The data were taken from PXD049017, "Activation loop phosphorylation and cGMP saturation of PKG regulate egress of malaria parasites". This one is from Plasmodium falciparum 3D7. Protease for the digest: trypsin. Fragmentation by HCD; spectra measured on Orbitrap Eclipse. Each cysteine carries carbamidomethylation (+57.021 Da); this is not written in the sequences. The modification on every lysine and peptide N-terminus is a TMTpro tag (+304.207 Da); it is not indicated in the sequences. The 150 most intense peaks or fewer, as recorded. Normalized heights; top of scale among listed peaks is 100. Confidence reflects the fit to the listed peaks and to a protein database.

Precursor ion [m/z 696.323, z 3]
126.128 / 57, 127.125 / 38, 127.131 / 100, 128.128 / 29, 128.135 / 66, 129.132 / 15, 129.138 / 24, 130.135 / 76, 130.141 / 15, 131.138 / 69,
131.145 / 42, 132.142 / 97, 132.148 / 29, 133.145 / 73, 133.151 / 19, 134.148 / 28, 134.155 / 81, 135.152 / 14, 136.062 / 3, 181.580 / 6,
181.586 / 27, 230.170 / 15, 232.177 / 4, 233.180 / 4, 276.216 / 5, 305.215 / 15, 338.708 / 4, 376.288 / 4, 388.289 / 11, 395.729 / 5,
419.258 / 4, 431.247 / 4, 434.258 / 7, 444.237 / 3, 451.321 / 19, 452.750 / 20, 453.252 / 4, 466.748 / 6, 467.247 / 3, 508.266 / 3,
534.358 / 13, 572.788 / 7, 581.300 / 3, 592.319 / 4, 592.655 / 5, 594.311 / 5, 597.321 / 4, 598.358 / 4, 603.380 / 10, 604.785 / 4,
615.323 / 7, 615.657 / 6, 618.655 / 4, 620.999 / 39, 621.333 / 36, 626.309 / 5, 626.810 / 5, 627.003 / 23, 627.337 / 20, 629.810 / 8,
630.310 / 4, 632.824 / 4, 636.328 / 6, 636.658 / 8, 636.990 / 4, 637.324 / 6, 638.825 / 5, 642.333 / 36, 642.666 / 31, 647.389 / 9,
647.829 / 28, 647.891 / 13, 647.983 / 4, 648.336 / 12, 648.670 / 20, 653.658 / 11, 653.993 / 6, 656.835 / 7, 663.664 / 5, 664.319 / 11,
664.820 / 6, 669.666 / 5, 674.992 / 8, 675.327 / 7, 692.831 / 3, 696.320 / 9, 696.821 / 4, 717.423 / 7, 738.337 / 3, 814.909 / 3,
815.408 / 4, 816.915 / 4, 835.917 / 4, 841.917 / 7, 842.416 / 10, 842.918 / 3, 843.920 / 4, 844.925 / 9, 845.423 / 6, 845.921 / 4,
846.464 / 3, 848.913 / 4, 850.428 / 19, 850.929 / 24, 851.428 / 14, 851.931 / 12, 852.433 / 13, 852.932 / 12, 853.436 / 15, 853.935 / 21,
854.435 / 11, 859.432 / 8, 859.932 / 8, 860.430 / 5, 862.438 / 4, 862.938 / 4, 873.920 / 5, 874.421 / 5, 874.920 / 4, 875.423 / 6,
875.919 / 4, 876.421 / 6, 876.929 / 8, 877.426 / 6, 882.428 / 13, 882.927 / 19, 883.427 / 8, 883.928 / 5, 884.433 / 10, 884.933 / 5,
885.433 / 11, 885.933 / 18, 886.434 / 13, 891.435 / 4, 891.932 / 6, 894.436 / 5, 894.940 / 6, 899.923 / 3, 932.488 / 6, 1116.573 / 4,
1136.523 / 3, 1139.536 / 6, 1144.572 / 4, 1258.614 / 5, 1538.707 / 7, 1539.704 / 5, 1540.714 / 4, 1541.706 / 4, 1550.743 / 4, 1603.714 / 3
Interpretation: ERNNNM[Oxidation]ENS[Phospho]M[Oxidation]K
Posterior probability: 90%
Mods: oxidation on M6, phosphorylation on S9 and oxidation on M10 | Elemental formula: C67[13C]14H138N21[15N]4O32PS2 | Calculated mass: 2085.9470 Da | Explained intensity: 49% | Bond coverage: 5 of 10 | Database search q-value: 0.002 | Protein match: RNA-binding protein, putative (PF3D7_0927600, Q8I2N3) | Location: 368-378 | Species: Plasmodium falciparum | Measured neutral mass: 2085.947 Da | Order taken from the database: R2-N5, M6-E7, N8-S9
Identified fragments: y1 = 451.321 | y2 = 598.358 | b1 = 434.258 | b5 = 932.488 | b5++ = 466.748 | b7++ = 604.785 | y2-CH4SO = 534.358 | b7-CH4SO = 1144.572 | b8-CH4SO = 1258.614 | p-H3PO4+++ = 663.664 | p-CH4SO+++ = 674.992 | p+++ = 696.320 | whole tag = 305.215 | reporter ion = 126.128 | reporter ion = 127.125 | reporter ion = 127.131 | reporter ion = 128.128 | reporter ion = 128.135 | reporter ion = 129.132 | reporter ion = 129.138 | reporter ion = 130.135 | reporter ion = 130.141 | reporter ion = 131.138 | reporter ion = 131.145 | reporter ion = 132.142 | reporter ion = 132.148 | reporter ion = 133.145 | reporter ion = 133.151 | reporter ion = 134.148 | reporter ion = 134.155 | reporter ion = 135.152 | b5++ isotope = 467.247 | p-CH4SO+++ isotope = 675.327